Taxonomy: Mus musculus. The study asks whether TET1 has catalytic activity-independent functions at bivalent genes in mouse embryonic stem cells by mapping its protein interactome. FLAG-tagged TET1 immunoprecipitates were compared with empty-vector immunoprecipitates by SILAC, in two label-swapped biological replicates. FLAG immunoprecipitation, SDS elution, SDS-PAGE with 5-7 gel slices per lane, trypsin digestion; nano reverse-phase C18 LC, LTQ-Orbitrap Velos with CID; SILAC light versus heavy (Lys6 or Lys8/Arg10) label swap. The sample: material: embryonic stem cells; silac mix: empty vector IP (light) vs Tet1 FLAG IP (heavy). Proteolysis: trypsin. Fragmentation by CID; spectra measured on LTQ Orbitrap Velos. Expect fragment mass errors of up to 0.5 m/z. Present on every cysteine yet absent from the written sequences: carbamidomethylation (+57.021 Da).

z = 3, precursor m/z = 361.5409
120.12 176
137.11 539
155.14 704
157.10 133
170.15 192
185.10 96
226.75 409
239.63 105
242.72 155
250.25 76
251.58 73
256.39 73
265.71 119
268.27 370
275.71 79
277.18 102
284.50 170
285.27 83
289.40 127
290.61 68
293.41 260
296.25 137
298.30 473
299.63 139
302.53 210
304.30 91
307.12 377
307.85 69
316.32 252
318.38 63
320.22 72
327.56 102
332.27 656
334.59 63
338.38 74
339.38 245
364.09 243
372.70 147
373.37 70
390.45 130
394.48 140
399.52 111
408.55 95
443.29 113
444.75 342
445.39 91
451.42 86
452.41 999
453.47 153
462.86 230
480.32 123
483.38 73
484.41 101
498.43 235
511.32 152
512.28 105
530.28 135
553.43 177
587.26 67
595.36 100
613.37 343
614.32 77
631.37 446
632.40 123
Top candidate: SAHFSTLAIK[Label:13C(6)15N(2)], almost certain
PTMs: a heavy SILAC label on K10
Chemical formula: C43[13C]6H79N11[15N]2O14
Explained intensity: 53%
Protein match: UDP-N-acetylglucosamine--peptide N-acetylglucosaminyltransferase 110 kDa subunit (Ogt, Q8CGY8)
Protein positions: 74-83
Protein's organism: Mus musculus
Measured neutral mass: 1081.601 Da
Stretches of unproven order: none
Matched peaks:
- 155.14: y1+
- 268.27: y2+
- 339.38: y3+
- 452.41: y4+
- 226.75: y4++
- 553.43: y5+
- 277.18: y5++
- 394.48: y7++
- 462.86: y8++
- 498.43: y9++
- 296.25: b3+
- 443.29: b4+
- 530.28: b5+
- 265.71: b5++
- 631.37: b6+
- 316.32: b6++
- 372.70: b7++
- 408.55: b8++
- 137.11: y1-H2O+
- 250.25: y2-H2O+
- 613.37: b6-H2O+
- 120.12: imm(F)
- 453.47: y4+ 13C
- 614.32: b6-H2O+ 13C
- 632.40: b6+ 13C